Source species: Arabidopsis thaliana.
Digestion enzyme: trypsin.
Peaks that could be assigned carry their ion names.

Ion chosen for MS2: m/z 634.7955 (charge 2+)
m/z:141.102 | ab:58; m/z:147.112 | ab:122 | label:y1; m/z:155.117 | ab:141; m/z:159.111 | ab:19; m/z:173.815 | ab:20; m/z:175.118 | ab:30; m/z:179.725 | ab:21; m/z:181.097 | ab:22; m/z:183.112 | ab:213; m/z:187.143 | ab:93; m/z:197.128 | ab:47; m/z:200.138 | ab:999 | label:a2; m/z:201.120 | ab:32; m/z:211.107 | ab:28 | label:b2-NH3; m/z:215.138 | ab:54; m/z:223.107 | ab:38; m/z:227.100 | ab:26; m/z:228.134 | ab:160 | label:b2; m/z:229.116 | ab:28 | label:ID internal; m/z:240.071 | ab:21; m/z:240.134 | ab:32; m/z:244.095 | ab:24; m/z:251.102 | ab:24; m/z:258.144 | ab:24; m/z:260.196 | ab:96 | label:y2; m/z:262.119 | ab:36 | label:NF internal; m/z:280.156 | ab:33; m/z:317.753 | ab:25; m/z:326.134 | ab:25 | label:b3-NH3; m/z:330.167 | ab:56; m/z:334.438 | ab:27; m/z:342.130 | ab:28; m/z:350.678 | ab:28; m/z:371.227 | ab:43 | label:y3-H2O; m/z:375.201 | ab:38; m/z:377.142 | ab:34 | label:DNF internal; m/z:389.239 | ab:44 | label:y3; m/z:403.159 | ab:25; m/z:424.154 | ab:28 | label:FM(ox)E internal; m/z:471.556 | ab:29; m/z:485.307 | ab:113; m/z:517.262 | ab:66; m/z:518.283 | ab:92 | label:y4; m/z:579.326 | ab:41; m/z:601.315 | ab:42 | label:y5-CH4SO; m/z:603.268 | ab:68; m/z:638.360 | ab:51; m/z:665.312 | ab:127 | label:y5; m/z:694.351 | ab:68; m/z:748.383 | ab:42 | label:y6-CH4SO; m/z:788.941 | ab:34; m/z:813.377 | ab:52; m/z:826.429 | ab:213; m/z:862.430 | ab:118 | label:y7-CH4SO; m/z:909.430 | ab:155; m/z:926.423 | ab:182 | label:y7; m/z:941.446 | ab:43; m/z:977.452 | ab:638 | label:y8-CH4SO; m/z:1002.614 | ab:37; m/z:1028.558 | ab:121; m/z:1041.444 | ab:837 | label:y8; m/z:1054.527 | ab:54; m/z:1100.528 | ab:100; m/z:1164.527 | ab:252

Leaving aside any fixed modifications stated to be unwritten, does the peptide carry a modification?
Yes (oxidation on M6).

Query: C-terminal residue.
Lysine, K.

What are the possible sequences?
1. NIDNFM(ox)EELK | 99%

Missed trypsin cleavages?
Missed cleavages: none.

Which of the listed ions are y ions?
y1, y2, y3, y4, y5, y7 and y8.

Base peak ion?
m/z 200.138 is due to a2, that is, the first 2 residues (NI), charge 1+, minus CO.